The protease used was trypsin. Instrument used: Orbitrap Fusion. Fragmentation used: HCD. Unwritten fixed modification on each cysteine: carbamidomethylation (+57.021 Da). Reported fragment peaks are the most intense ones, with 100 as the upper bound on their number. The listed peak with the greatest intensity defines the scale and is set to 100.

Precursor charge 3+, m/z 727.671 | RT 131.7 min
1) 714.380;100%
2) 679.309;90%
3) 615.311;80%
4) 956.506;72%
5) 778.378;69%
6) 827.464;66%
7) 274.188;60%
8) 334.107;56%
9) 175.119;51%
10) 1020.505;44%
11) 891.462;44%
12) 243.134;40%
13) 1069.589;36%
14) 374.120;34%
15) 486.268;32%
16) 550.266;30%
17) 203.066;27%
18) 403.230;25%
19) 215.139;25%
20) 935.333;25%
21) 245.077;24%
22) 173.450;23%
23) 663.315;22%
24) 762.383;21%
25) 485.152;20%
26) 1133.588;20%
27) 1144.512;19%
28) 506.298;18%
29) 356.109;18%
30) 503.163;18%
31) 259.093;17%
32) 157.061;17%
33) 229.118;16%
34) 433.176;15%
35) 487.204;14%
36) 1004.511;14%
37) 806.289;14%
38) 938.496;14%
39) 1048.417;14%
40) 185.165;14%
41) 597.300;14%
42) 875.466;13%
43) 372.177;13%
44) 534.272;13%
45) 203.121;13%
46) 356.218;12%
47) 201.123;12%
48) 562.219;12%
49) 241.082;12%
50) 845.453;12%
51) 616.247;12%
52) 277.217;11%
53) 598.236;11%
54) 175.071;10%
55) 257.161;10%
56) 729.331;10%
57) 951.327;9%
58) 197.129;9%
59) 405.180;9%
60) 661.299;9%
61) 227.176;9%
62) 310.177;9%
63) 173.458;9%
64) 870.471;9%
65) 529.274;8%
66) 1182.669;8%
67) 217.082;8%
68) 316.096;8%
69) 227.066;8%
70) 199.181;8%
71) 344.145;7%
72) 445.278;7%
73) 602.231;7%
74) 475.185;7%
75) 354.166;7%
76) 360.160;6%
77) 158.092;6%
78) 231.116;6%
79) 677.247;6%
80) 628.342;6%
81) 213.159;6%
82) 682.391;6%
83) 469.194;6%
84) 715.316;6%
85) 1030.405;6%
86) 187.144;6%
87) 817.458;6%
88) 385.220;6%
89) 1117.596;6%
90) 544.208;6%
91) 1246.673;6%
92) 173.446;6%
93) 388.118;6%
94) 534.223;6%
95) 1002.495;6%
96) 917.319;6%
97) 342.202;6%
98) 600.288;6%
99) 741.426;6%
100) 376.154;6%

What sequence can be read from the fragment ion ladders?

The precursor at m/z 727.671, charge 3+, has a neutral mass of 2179.991 Da.

Series: y; read from: C-terminus; start: water plus a proton (19.018):
y1 175.119: +156.101 = R
y2 274.188: +99.069 = V
y3 403.230: +129.042 = E
y4 550.266: +147.036 = M(+15.99)
y5 679.309: +129.043 = E
y6 778.378: +99.069 = V
y7 891.462: +113.084 = L/I
y8 1020.505: +129.043 = E
y9 1133.588: +113.083 = L/I
y10 1246.673: +113.085 = L/I
Gap between the last y ion and the whole peptide (MH+): 934.33 = a stretch of undetermined residues

Reading the b ions from the N-terminus, with a proton (1.007) as the start:
b2 203.066: +202.059 = perhaps A + M, or D + S (order unknown)
b3 334.107: +131.041 = M
b4 433.176: +99.069 = V
b5 562.219: +129.043 = E
b6 677.247: +115.028 = D
b7 806.289: +129.042 = E
b8 935.333: +129.044 = E
b9 1048.417: +113.084 = L/I

From these steps alone: [gap 202.059]MVEDEELLELVEM[Oxidation]EVR. L stands for leucine or isoleucine, which have the same mass.

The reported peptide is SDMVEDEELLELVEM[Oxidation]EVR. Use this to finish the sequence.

The gap of 202.059 is SD, calculated 202.059.
Calculated mass 2179.986 Da; observed 2179.991 Da.

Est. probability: 0.99
Interpreted peaks:
714.380	y6-CH4SO
679.309	y5
615.311	y5-CH4SO
956.506	y8-CH4SO
778.378	y6
827.464	y7-CH4SO
274.188	y2
334.107	b3
175.119	y1
1020.505	y8
891.462	y7
1069.589	y9-CH4SO
374.120	int EDE
486.268	y4-CH4SO
550.266	y4
203.066	b2
403.230	y3
935.333	b8
1133.588	y9
356.109	int EDE-H2O
503.163	int EDEE
433.176	b4
487.204	int DEEL
806.289	b7
1048.417	b9
372.177	int EEL
356.218	int ELL
562.219	b5
175.071	a2
257.161	y2-NH3
405.180	a4
661.299	y5-H2O
1182.669	y10-CH4SO
316.096	b3-H2O
344.145	int VED
475.185	int DMVE
354.166	int EEL-H2O
360.160	int MVE
158.092	y1-NH3
677.247	b6
1030.405	b9-H2O
385.220	y3-H2O
544.208	b5-H2O
1246.673	y10
534.223	a5
1002.495	y8-H2O
917.319	b8-H2O
342.202	int ELV
376.154	int VEM[Oxidation]